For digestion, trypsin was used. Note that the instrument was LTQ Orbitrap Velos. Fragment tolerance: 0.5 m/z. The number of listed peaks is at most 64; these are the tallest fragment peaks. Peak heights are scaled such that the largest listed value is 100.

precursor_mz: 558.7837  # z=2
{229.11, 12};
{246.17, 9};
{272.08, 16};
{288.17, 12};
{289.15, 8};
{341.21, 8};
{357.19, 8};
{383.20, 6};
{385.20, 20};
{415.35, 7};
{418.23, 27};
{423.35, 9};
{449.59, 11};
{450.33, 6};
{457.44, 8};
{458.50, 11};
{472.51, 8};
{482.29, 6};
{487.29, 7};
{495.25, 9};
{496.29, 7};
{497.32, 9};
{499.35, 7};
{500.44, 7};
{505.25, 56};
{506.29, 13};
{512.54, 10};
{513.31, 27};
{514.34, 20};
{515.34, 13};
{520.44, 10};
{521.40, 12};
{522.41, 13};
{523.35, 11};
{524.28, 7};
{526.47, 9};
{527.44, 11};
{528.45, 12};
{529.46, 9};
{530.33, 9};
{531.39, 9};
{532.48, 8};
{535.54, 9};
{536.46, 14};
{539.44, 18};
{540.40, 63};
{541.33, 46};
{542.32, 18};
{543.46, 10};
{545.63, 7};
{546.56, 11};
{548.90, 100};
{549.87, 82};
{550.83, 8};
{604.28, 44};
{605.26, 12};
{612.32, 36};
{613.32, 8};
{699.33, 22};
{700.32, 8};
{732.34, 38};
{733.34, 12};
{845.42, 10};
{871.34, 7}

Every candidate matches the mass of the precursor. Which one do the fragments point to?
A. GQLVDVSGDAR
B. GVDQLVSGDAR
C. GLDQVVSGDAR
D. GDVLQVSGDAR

GDVLQVSGDAR, labeled D.

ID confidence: high, 99%
Peak identities: 229.11 [y(2)-NH3], 246.17 [y(2)], 272.08 [b(3)], 357.19 [a(4)], 385.20 [b(4)], 418.23 [y(4)], 423.35 [y(8)^2+], 487.29 [y(5)-H2O], 495.25 [b(5)-H2O], 505.25 [y(5)], 506.29 [y(5) iso1], 513.31 [b(5)], 604.28 [y(6)], 605.26 [y(6) iso1], 612.32 [b(6)], 613.32 [b(6) iso1], 699.33 [b(7)], 700.32 [b(7) iso1], 732.34 [y(7)], 733.34 [y(7) iso1], 845.42 [y(8)], 871.34 [b(9)]